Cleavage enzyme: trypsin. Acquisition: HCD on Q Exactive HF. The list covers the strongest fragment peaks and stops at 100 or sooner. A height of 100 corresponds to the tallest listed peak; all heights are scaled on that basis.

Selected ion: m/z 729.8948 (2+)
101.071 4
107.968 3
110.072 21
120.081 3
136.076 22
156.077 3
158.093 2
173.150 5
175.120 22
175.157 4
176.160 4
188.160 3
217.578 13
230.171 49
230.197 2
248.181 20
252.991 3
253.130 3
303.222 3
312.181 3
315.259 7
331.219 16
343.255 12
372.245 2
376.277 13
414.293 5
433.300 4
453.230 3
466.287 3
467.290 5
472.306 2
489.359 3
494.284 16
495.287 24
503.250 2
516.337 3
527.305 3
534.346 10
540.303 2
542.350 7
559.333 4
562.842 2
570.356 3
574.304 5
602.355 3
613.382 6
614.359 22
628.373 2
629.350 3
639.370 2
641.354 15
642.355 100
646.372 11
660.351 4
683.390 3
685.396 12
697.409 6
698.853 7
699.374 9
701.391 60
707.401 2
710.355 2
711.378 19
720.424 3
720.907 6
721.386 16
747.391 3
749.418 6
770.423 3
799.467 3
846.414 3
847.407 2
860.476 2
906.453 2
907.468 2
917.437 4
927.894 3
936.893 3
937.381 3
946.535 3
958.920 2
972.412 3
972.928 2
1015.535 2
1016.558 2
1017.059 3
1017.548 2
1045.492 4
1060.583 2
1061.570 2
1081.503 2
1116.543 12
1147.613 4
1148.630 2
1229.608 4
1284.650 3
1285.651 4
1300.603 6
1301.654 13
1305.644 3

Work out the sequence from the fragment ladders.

The precursor has m/z 729.8948 and charge 2+, which gives a neutral mass of 1457.775 Da.

y series, C-terminal end first, starting from the mass of water plus a proton (19.018):
y1 175.120: +156.102 = R
y2 312.181: +137.061 = H
y? 917.437: +605.256 = a gap, not read here
y? 1045.492: +128.055 = Q
y? 1116.543: +71.051 = A
Spacing between the final y ion and MH+: 342.24 = L/I with the terminal +229.16

b fragments, read from the N-terminus, starting with one proton (1.007):
b1 343.255: +342.248 = L/I with the terminal +229.16
b2 414.293: +71.038 = A
b3 542.350: +128.057 = Q
b4 613.382: +71.032 = A
b5 799.467: +186.085 = W
b6 946.535: +147.068 = F
b7 1060.583: +114.048 = N
b8 1147.613: +87.030 = S
MH+ minus water minus the last b ion: 293.16 = a gap that fits H + R (order open)

The sequence assigned to this spectrum is (+229.16)-LAQAWFNSHR, and its computed mass is 1457.773 Da. Caveat: nothing in these steps tells L from I.

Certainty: 99%
Ions assigned:
  101.07 imm. Q
  110.07 imm. H
  120.08 imm. F
  158.09 y1-NH3+
  175.12 y1+
  230.17 whole tag
  312.18 y2+
  315.26 a1+
  343.26 b1+
  414.29 b2+
  542.35 b3+
  613.38 b4+
  721.39 precursor-NH3++
  799.47 b5+
  917.44 y7+
  946.54 b6+
  1045.49 y8+
  1060.58 b7+
  1116.54 y9+
  1147.61 b8+